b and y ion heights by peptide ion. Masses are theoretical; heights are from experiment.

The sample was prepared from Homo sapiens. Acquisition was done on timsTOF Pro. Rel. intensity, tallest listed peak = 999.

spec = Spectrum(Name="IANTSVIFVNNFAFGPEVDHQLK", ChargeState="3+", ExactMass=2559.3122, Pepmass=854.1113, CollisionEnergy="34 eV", mz=[299.171, 320.674, 400.219, 511.767, 525.314, 585.301, 586.320, 620.820, 640.341, 694.354, 699.404, 808.397, 846.472, 931.465, 965.505, 988.007, 1022.527, 1037.542, 1081.057, 1188.603, 1224.121], intensity=[613, 53, 481, 407, 206, 307, 301, 999, 280, 407, 338, 523, 301, 476, 259, 703, 259, 645, 227, 322, 412], ann=["b3", "y5++", "b4", "y9++", "y4", "y10++", "b6", "y11++", "y5", "y12++", "b7", "y14++", "b8", "y16++", "y8", "y17++", "y9", "y18++", "y19++", "y21++", "y22++"])

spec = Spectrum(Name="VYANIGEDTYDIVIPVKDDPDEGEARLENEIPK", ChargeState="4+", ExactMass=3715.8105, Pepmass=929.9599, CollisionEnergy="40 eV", mz=[244.166, 263.139, 334.176, 357.250, 448.219, 486.292, 561.303, 628.336, 729.378, 798.897, 842.462, 977.971, 1003.509, 1061.023, 1076.032, 1132.574, 1241.532], intensity=[509, 999, 774, 675, 562, 397, 734, 688, 66, 966, 291, 648, 377, 490, 582, 767, 245], ann=["y2", "b2", "b3", "y3", "b4", "y4", "b5", "y11++", "y6", "y14++", "y7", "y17++", "b18++", "b19++", "y19++", "y20++", "b11"])

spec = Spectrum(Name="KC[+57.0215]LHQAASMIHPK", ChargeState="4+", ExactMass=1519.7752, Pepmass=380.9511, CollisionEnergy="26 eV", mz=[369.689, 494.309, 539.276, 712.381, 896.441], intensity=[999, 749, 749, 759, 749], ann=["b6++", "y4", "b4", "y6", "b8"])

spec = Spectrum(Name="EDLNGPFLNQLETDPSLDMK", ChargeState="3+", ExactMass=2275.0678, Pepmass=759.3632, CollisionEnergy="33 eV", mz=[245.077, 345.678, 393.180, 453.715, 472.204, 506.264, 518.237, 529.225, 574.779, 593.296, 626.278, 690.349, 752.372, 773.346, 805.376, 874.432, 886.430, 902.943, 906.424, 959.964, 1000.473, 1035.466, 1128.532, 1148.550], intensity=[451, 428, 476, 341, 403, 322, 437, 331, 577, 615, 327, 999, 500, 355, 432, 307, 183, 298, 471, 192, 259, 451, 173, 120], ann=["b2", "y6++", "y3", "y8++", "b4", "y4", "y9++", "b5", "y10++", "y5", "b6", "y6", "y13++", "b7", "y7", "y15++", "b8", "y16++", "y8", "y17++", "b9", "y9", "b10", "y10"])

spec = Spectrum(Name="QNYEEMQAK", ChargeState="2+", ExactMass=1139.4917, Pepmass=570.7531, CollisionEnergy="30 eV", mz=[243.109, 346.208, 477.249, 535.215, 606.292, 664.257, 735.334, 795.298, 898.398, 994.393, 1012.440], intensity=[936, 648, 738, 387, 990, 999, 720, 414, 306, 189, 540], ann=["b2", "y3", "y4", "b4", "y5", "b5", "y6", "b6", "y7", "b8", "y8"])

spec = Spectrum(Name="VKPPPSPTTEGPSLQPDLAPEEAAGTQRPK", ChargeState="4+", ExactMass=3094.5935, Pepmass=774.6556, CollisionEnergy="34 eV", mz=[379.219, 414.738, 592.307, 606.361, 638.333, 694.875, 757.432, 758.904, 790.407, 828.469, 854.437, 905.509, 910.979, 954.495, 957.511, 1003.021, 1034.552, 1086.554, 1091.573, 1183.607, 1388.742], intensity=[777, 77, 615, 324, 999, 666, 435, 692, 871, 649, 546, 77, 845, 615, 623, 623, 598, 401, 683, 546, 470], ann=["y7++", "y8++", "y11++", "b6", "b13++", "b14++", "y7", "b15++", "y15++", "y8", "y16++", "b9", "y17++", "y18++", "y9", "y19++", "b10", "y10", "b11", "y11", "b14"])

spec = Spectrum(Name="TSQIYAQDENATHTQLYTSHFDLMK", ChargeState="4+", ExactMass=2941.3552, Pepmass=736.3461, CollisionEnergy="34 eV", mz=[278.153, 317.146, 391.237, 430.230, 439.215, 489.739, 506.264, 571.271, 593.293, 653.333, 664.330, 691.842, 742.366, 780.850, 790.392, 792.389, 810.896, 861.419, 877.424, 896.938, 907.416, 953.959, 978.471, 1018.481, 1075.994, 1076.993, 1140.024, 1141.535, 1145.522, 1175.542, 1254.619, 1257.074, 1382.677, 1483.725], intensity=[299, 444, 233, 999, 325, 30, 122, 302, 447, 746, 306, 312, 227, 230, 240, 279, 595, 312, 789, 76, 250, 296, 92, 444, 477, 700, 608, 329, 30, 181, 108, 138, 69, 135], ann=["y2", "b3", "y3", "b4", "y7++", "y8++", "y4", "y9++", "b5", "y5", "b6", "y11++", "y12++", "b14++", "y6", "b7", "y13++", "y14++", "y7", "y15++", "b8", "y16++", "y8", "y17++", "y18++", "b19++", "y19++", "y9", "b20++", "y20++", "y10", "y21++", "y11", "y12"])

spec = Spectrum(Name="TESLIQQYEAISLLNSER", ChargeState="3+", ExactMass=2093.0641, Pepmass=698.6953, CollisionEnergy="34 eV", mz=[304.162, 309.664, 318.130, 391.194, 431.214, 505.237, 544.298, 618.321, 672.356, 731.405, 800.415, 818.437, 931.521, 932.494, 963.478, 1002.558, 1092.521, 1131.600, 1163.558, 1276.642, 1294.664], intensity=[545, 443, 449, 347, 481, 401, 454, 801, 599, 417, 315, 999, 320, 299, 118, 326, 187, 395, 646, 208, 385], ann=["y2", "y5++", "b3", "y3", "b4", "y4", "b5", "y5", "b6", "y6", "b7", "y7", "y8", "y16++", "b8", "y9", "b9", "y10", "b10", "b11", "y11"])

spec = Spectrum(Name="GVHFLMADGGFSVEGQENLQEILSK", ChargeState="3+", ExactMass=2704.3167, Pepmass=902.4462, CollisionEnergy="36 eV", mz=[234.145, 294.156, 347.229, 378.697, 441.224, 460.313, 472.774, 537.295, 554.309, 566.766, 589.356, 601.325, 610.282, 629.836, 659.816, 685.349, 694.357, 717.414, 724.337, 752.848, 756.386, 787.407, 816.877, 830.498, 860.941, 871.413, 881.399, 928.435, 938.420, 944.541, 985.456, 994.962, 1010.995, 1073.584, 1076.515, 1123.513, 1132.524, 1201.642, 1219.556, 1236.597, 1258.664, 1387.706, 1504.689], intensity=[322, 425, 999, 411, 266, 532, 537, 266, 439, 415, 378, 364, 383, 425, 290, 392, 238, 369, 42, 420, 369, 434, 803, 355, 415, 360, 448, 215, 514, 350, 327, 280, 205, 625, 406, 420, 229, 345, 187, 500, 135, 430, 112], ann=["y2", "b3", "y3", "b7++", "b4", "y4", "y8++", "y9++", "b5", "b11++", "y5", "y10++", "b12++", "y11++", "b13++", "b6", "y12++", "y6", "b14++", "b15++", "b7", "y14++", "b16++", "y7", "y15++", "b8", "b17++", "b9", "b18++", "y8", "b10", "b19++", "y19++", "y9", "y20++", "b21++", "b11", "y10", "b12", "b23++", "y11", "y12", "b15"])

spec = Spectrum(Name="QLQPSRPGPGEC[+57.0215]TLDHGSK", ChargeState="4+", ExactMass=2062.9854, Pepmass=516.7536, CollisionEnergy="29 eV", mz=[234.145, 291.166, 428.225, 459.211, 467.261, 543.252, 629.280, 757.384, 799.373], intensity=[596, 422, 472, 577, 682, 502, 999, 248, 124], ann=["y2", "y3", "y4", "y8++", "b4", "y5", "y12++", "y7", "y15++"])

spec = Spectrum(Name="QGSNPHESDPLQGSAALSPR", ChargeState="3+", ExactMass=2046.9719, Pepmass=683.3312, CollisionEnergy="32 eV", mz=[359.204, 472.288, 476.691, 525.218, 543.325, 614.362, 701.394, 758.416, 837.349, 845.395, 886.474, 931.953, 952.375], intensity=[563, 690, 531, 793, 230, 484, 817, 634, 579, 325, 999, 516, 761], ann=["y3", "y4", "b9++", "b10++", "y5", "y6", "y7", "y8", "b8", "b17++", "y9", "y18++", "b9"])

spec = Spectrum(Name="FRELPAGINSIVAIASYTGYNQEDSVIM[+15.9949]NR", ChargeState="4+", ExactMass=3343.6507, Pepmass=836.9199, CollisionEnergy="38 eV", mz=[289.162, 386.211, 436.197, 499.775, 543.291, 546.303, 549.281, 554.259, 599.833, 643.356, 648.350, 649.367, 684.885, 714.393, 721.322, 735.382, 771.415, 771.846, 776.946, 850.409, 853.378, 884.499, 896.894, 979.451, 988.955, 998.542, 1024.473, 1085.574, 1107.510, 1119.581, 1198.658, 1221.553, 1368.763], intensity=[299, 429, 325, 452, 999, 719, 387, 440, 337, 172, 149, 612, 417, 364, 302, 264, 352, 234, 253, 234, 528, 440, 280, 203, 226, 237, 145, 283, 321, 222, 195, 180, 161], ann=["y2", "b7++", "y3", "b9++", "b10++", "b4", "y4", "y9++", "b11++", "b5", "y5", "b12++", "b13++", "b6", "y12++", "y6", "b7", "y13++", "b15++", "y7", "y14++", "b8", "y15++", "y8", "y17++", "b9", "y18++", "b10", "y9", "b21++", "b11", "y10", "b13"])

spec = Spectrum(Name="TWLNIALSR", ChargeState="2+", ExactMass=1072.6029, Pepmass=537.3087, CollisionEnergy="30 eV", mz=[288.134, 375.235, 401.218, 446.272, 515.261, 559.356, 628.345, 673.399, 786.483, 972.562], intensity=[343, 243, 313, 527, 221, 568, 350, 999, 752, 181], ann=["b2", "y3", "b3", "y4", "b4", "y5", "b5", "y6", "y7", "y8"])